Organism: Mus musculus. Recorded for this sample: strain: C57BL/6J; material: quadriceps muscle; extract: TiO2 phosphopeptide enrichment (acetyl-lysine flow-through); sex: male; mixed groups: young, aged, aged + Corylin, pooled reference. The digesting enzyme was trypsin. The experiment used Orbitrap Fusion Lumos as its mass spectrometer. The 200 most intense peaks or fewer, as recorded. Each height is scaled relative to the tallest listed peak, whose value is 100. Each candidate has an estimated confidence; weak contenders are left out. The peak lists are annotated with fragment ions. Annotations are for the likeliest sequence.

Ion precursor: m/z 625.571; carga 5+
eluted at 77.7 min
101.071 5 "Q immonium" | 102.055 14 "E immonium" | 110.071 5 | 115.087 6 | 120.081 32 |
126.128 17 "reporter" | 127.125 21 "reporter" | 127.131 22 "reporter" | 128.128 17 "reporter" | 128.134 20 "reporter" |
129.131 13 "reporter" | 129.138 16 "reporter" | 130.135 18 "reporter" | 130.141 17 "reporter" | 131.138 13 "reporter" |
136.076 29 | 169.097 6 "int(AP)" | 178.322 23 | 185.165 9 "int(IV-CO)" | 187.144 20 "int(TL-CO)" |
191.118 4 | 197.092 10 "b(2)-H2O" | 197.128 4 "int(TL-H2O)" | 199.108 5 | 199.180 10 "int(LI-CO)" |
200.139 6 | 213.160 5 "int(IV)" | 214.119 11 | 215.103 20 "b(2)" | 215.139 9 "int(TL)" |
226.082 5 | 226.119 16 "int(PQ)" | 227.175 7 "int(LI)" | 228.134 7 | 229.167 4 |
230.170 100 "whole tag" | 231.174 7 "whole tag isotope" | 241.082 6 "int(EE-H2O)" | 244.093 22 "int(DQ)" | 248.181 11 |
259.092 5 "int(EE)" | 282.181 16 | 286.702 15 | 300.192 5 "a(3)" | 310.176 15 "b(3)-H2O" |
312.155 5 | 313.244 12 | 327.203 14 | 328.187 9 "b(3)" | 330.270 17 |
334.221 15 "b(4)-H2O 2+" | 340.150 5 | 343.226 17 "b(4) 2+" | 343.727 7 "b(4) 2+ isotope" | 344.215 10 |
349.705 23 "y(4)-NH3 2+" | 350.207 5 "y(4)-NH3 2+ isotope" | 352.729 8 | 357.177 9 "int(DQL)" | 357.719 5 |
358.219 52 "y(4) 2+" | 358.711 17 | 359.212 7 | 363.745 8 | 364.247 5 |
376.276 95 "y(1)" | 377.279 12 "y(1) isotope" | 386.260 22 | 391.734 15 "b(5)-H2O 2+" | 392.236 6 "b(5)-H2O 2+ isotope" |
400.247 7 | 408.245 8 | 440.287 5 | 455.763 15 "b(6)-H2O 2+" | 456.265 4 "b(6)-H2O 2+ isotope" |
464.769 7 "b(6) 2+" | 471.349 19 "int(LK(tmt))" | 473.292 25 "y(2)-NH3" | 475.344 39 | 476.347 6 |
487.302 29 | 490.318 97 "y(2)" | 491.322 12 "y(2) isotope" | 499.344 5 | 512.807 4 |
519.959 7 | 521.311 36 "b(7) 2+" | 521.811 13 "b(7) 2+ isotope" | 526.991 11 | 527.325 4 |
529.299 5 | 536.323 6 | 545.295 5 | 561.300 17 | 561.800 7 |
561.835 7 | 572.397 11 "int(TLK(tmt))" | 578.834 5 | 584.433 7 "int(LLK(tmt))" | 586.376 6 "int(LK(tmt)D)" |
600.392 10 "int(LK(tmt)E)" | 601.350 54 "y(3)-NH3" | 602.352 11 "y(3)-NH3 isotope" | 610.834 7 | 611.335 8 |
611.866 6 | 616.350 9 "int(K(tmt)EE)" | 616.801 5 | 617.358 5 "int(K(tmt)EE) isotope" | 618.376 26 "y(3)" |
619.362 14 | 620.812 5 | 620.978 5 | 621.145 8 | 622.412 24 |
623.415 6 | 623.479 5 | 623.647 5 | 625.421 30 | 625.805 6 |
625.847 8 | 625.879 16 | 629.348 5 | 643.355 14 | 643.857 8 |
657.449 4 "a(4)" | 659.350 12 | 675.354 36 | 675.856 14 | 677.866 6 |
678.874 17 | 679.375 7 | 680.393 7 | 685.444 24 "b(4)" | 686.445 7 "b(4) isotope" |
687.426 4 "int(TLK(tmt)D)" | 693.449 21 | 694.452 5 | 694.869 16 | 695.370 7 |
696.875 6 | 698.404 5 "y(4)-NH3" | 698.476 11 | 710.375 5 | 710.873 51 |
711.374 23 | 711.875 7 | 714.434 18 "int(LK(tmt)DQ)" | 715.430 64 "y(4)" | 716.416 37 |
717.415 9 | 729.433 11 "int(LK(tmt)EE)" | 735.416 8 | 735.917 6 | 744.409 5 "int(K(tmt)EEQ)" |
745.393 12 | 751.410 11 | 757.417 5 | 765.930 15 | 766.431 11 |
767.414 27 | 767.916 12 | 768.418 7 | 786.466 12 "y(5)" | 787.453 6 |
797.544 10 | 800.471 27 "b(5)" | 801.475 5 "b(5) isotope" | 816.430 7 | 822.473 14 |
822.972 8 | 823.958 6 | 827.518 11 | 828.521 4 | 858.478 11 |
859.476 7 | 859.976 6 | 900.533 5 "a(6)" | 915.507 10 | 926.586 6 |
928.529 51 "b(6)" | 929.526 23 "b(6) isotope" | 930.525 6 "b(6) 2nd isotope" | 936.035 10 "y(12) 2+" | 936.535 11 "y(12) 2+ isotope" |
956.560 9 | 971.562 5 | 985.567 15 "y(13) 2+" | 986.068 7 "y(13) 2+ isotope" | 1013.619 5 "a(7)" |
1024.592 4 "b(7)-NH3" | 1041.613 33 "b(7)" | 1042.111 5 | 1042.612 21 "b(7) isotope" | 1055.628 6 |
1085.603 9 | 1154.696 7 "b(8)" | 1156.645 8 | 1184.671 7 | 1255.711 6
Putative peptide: (ac)-ATLK(tmt)DQLIVDLLK(tmt)EEQAPQNK(tmt)
ID confidence: 0.99
Elemental formula: C131[13C]12H242N31[15N]3O42 | Monoisotopic mass: 3122.8160 Da | Bonds covered: 13 of 20 | Observed mass: 3122.819 Da